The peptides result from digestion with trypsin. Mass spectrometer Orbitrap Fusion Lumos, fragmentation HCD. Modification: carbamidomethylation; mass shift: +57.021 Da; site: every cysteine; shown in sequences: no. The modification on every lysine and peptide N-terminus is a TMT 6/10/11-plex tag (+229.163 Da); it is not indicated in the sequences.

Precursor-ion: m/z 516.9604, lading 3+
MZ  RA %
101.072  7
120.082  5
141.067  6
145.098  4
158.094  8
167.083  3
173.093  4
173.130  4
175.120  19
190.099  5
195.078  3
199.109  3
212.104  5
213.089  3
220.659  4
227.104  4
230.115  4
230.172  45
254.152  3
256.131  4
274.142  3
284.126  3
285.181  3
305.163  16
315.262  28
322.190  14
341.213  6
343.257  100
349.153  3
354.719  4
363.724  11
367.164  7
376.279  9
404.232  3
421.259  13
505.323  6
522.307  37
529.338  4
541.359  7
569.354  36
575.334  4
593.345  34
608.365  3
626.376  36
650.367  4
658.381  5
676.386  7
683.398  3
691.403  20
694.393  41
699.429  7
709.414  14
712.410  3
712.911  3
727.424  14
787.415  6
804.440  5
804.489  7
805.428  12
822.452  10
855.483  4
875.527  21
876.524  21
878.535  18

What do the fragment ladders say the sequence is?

Converting the precursor at m/z 516.9604 (3+) to neutral mass gives 1547.859 Da.

y-ion series, C-terminus onward, starting at 19.018 (water plus a proton):
y1 175.120: +156.102 = R
y2 322.190: +147.070 = F
y3 421.259: +99.069 = V
y4 522.307: +101.048 = T
y5 593.345: +71.038 = A
y6 694.393: +101.048 = T
y7 822.452: +128.059 = Q
What is left from the last y ion to MH+: 726.41 = a gap, not read here

b ladder, read from the N-terminal end, beginning with a proton (1.007):
b1 343.257: +342.250 = L/I with the terminal +229.16
b3 569.354: +226.097 = a gap, perhaps E + P
b4 626.376: +57.022 = G
b5 727.424: +101.048 = T
b6 855.483: +128.059 = Q

What the steps support is L[226.097 Da]GTQTATVFR; they leave the rest open. Leu and Ile weigh the same, so both are written L.

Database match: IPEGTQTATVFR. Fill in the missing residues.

The gap of 226.097 is PE, calculated 226.095.
The peptide's calculated mass is 1547.851 Da.

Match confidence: 0.99
Explained peaks:
175.120	y1
322.190	y2
421.259	y3
522.307	y4
593.345	y5
694.393	y6
822.452	y7
343.257	b1
569.354	b3
626.376	b4
727.424	b5
855.483	b6
158.094	y1-NH3
305.163	y2-NH3
404.232	y3-NH3
575.334	y5-H2O
676.386	y6-H2O
804.440	y7-H2O
805.428	y7-NH3
608.365	b4-H2O
709.414	b5-H2O
315.262	a1
541.359	a3
699.429	a5
145.098	internal TA-CO
173.093	internal TA
199.109	internal PE-CO
212.104	internal TQ-H2O
227.104	internal PE
230.115	internal TQ
256.131	internal TAT-H2O
274.142	internal TAT
284.126	internal PEG
101.072	Imm-Q
120.082	Imm-F
230.172	whole tag